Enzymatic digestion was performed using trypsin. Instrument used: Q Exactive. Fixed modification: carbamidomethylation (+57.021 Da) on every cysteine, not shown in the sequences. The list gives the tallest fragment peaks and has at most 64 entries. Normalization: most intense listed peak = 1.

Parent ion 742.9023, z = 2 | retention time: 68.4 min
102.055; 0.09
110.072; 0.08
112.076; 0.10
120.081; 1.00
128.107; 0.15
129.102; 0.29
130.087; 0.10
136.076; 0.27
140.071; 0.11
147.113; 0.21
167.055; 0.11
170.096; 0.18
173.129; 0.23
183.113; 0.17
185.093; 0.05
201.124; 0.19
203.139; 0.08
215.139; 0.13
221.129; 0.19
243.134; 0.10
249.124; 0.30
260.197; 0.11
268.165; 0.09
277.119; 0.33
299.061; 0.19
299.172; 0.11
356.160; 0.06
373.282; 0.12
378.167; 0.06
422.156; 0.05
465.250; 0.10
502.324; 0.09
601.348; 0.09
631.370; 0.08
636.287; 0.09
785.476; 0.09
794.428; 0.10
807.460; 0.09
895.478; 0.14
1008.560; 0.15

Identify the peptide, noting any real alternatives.
VTFELTYEELLK - secure, 99%

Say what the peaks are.
immonium E at 102.06, immonium F at 120.08, y1-H2O at 129.10, y1-NH3 at 130.09, immonium Y at 136.08, y1 at 147.11, a2 at 173.13, b2-H2O at 183.11, b2 at 201.12, internal LT at 215.14, internal TF-CO at 221.13, internal EL at 243.13, internal TF at 249.12, y2 at 260.20, internal FE at 277.12, y3 at 373.28, internal TFE at 378.17, internal YEE at 422.16, y4 at 502.32, y5 at 631.37, y6 at 794.43, y7 at 895.48, y8 at 1008.56

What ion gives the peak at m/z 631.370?
The ion observed at m/z 631.370 is y5. It represents the last 5 residues (EELLK), charge 1+.